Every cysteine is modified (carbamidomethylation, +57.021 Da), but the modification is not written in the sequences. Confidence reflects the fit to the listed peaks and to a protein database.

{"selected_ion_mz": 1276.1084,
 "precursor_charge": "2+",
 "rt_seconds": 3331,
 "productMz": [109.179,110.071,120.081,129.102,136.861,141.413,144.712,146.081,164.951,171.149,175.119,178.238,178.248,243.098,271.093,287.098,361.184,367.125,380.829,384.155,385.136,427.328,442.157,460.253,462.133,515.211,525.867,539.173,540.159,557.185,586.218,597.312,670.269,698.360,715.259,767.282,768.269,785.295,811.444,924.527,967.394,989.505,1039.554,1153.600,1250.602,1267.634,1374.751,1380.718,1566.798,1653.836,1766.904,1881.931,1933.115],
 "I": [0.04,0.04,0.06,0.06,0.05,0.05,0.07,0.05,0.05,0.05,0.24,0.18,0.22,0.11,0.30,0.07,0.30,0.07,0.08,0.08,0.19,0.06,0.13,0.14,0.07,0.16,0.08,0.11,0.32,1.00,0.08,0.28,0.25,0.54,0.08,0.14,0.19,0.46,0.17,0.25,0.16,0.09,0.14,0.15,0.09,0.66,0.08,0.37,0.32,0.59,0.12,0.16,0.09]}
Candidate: (+26)-DENGDIDISWINNDLITHVADR
Match probability: 85%
Modifications: an acetaldehyde adduct on the N-terminus
Calculated mass: 2550.1987 Da
Share of listed intensity explained: 79%
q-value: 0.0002
Residues whose order the peaks leave open: D1-E2, A20-D21
Peaks accounted for:
  110.071 imm H
  175.119 y_1
  243.098 a_2
  271.093 b_2
  287.098 internal NGD
  361.184 y_3
  367.125 b_3-H2O
  385.136 b_3
  442.157 b_4
  460.253 y_4
  539.173 b_5-H2O
  540.159 b_5-NH3
  557.185 b_5
  597.312 y_5
  670.269 b_6
  698.360 y_6
  767.282 b_7-H2O
  768.269 b_7-NH3
  785.295 b_7
  811.444 y_7
  924.527 y_8
  967.394 b_9-H2O
  989.505 y_17-NH3^2
  1039.554 y_9
  1153.600 y_10
  1267.634 y_11
  1380.718 y_12
  1566.798 y_13
  1653.836 y_14

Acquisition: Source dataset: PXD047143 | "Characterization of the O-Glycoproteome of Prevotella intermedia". Origin (species): Prevotella intermedia ATCC 25611 = DSM 20706. The sample: strain: ATCC 25611. Protein digestion was performed with trypsin. For these measurements the instrument was Orbitrap Fusion Lumos and fragmentation was done by HCD.